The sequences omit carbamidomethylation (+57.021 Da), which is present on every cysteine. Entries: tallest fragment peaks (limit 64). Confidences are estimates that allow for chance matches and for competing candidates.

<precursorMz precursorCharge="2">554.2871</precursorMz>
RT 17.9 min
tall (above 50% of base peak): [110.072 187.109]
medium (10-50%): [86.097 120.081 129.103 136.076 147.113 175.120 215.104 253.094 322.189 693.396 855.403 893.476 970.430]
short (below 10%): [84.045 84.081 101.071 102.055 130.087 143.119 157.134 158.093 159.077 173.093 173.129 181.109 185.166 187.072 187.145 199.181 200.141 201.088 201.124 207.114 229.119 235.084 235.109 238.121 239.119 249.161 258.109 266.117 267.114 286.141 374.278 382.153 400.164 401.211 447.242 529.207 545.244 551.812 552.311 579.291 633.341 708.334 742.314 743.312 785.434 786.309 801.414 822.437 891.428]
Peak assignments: 147.113 [y1 +K] | 374.278 [y3 +KV] | 693.396 [y6 +GFD] | 822.437 [y7 +E] | 893.476 [y8 +A] | 447.242 [y8++] | 215.104 [b2 +DV] | 286.141 [b3 +A] | 129.103 [y1-H2O] | 130.087 [y1-NH3] | 187.109 [a2] | 258.109 [int. AEG] | 84.045 [E-H2O immonium] | 84.081 [K-NH3 immonium] | 102.055 [E immonium] | 120.081 [F immonium]
Candidates: {"DVAEGFDKVK": "99%"}
Modifications: none
Error: -1.0 ppm
Matched intensity: 31%
Bond coverage: 5 of 9
Observed mass: 1106.560 Da
Order not shown by the fragments: D1-V2, G5-D7, K8-V9
Likely also present: HDFEQEFR (2+, m/z 554.25): 175.120 [y1] | 253.094 [b2] | 322.189 [y2] | 400.164 [b3] | 529.207 [b4] | 579.291 [y4] | 708.334 [y5] | 786.309 [b6] | 855.403 [y6] | 970.430 [y7]

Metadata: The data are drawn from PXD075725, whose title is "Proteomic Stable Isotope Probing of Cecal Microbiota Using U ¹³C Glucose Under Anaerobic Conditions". The sample: organism: mouse cecal microbiota; treatment: 100% U-13C glucose labelling; medium: deoxygenated M9 medium with 0.3 g/L sodium thioglycolate; setting: anaerobic incubation. Proteolysis: trypsin. MS2 spectra: HCD, acquired on Orbitrap Fusion Lumos.